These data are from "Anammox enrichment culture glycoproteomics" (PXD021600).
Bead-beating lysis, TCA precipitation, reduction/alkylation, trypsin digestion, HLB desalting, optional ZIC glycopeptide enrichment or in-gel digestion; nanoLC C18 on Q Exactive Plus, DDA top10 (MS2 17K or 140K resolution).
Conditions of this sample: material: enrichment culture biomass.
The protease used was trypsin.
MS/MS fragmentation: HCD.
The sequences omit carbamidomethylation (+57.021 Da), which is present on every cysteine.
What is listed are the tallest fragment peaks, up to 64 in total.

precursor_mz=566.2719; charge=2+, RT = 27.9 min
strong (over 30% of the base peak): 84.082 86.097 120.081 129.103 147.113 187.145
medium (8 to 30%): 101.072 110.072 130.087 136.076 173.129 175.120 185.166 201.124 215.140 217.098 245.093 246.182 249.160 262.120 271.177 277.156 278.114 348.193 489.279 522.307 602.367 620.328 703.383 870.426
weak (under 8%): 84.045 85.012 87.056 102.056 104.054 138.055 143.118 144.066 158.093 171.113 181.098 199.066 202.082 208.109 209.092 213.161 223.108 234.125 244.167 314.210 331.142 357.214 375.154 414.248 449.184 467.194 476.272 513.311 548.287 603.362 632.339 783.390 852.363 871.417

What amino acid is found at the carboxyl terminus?
K = lysine.

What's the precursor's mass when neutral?
The value is 1130.529 Da, the product of (m/z − 1.00728) and 2.

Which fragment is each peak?
y1 +K: 147.113
y2 +V: 246.182
y4 +TE: 476.272
y6 +GS: 620.328
y7 +Y: 783.390
y8 +S: 870.426
b2 +FN: 262.120
y1-H2O: 129.103
y1-NH3: 130.087
y3-H2O: 357.214
b2-NH3: 245.093
b3-H2O: 331.142
a2: 234.125
internal-GSTE: 375.154
Imm-E-H2O: 84.045
Imm-K-NH3: 84.082
Imm-N: 87.056
Imm-E: 102.056
Imm-F: 120.081
Imm-Y: 136.076

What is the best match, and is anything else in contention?
FNSYGSTEVK - almost certain, 99%

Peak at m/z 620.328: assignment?
Identity of m/z 620.328: y6 - the last 6 residues (GSTEVK), charge 1+.